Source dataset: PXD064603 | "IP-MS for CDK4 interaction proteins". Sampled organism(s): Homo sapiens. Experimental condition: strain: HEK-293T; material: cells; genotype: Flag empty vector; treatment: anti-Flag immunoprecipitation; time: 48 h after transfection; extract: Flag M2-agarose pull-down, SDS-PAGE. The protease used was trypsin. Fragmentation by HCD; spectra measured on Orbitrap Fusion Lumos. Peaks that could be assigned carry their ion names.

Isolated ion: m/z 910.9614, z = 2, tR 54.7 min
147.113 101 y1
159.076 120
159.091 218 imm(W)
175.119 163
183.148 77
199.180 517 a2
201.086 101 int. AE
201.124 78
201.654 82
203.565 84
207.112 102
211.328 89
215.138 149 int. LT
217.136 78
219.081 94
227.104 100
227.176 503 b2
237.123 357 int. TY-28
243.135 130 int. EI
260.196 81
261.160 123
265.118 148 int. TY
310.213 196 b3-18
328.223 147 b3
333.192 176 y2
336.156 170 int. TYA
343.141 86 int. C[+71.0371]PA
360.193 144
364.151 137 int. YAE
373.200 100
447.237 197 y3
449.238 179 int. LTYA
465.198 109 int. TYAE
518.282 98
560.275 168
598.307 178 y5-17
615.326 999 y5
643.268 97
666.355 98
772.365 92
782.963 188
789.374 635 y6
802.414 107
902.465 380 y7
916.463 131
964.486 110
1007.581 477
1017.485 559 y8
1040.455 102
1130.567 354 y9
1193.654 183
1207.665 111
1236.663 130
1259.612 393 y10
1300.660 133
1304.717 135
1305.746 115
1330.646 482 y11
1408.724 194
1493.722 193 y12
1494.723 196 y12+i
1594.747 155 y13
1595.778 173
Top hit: LLTYAEIDIC[+71.0371]PANWK, probability 0.40
Precursor neutral mass: 1819.908 Da